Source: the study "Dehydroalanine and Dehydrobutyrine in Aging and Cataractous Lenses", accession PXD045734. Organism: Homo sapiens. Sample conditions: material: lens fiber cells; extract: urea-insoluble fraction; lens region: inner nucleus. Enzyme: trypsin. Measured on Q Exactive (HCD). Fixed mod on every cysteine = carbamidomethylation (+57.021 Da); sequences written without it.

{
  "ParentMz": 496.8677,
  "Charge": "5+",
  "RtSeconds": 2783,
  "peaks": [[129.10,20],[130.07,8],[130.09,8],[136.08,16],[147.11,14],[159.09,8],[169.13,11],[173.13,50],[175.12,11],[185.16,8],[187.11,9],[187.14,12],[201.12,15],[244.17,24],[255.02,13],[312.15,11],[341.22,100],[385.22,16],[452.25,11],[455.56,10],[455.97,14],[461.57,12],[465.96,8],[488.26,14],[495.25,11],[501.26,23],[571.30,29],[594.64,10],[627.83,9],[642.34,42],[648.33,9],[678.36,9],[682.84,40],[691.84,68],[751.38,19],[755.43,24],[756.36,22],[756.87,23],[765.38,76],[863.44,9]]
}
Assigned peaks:
  147.11 y1
  244.17 y2
  341.22 y3
  571.30 y5
  642.34 y6
  755.43 y7
  385.22 b3
  648.33 b10++
  691.84 b11++
  461.57 b11+++
  765.38 b12++
  863.44 b14++
  129.10 y1-H2O
  130.09 y1-NH3
  452.25 y4-H2O
  682.84 b11-H2O++
  159.09 imm W
Suggested sequence: LRDKQW[+31.9898]HLEGSFPVLATEPPK [more likely than not]